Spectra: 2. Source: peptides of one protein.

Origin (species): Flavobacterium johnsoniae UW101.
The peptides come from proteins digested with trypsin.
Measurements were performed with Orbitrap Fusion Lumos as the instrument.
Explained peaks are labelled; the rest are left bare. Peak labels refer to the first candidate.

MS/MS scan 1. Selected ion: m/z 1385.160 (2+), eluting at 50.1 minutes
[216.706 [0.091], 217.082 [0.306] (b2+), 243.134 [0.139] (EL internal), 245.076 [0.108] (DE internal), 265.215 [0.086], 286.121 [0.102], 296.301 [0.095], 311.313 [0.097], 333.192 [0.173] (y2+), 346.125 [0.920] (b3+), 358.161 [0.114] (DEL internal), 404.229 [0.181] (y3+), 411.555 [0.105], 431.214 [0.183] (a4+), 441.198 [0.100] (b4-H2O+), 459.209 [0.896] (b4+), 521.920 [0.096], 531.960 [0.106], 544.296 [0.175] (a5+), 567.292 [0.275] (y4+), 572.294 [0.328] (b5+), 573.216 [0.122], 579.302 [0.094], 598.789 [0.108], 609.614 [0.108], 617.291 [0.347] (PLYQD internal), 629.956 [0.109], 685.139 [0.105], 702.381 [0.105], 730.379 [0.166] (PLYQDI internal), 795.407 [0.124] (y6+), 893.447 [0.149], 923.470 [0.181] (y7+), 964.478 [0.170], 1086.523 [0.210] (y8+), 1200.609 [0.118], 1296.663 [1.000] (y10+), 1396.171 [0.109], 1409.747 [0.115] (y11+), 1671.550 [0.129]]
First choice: TDELILDGDGDSEIPLYQDIYAWK (near certain, 99%)

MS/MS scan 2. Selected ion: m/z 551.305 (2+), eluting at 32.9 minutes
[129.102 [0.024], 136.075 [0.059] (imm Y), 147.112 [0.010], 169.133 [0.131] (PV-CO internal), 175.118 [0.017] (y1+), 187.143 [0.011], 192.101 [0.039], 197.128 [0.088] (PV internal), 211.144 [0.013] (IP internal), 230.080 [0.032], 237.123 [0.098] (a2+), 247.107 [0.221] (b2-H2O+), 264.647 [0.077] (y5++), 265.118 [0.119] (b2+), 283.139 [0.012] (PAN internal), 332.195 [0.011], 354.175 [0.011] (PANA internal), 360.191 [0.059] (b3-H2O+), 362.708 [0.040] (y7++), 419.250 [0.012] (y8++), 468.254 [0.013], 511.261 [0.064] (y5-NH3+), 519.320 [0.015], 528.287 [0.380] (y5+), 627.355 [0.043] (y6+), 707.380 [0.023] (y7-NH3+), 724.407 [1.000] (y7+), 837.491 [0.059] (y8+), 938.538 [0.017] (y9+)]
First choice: YTIPVPANAR (near certain, 99%)

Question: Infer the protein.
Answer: RagB/SusD domain protein (Fjoh_4672, A5FAV5).

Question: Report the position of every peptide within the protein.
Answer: TDELILDGDGDSEIPLYQDIYAWK (62-85), YTIPVPANAR (425-434).

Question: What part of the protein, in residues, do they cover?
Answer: They cover 34 of 440 residues (8%).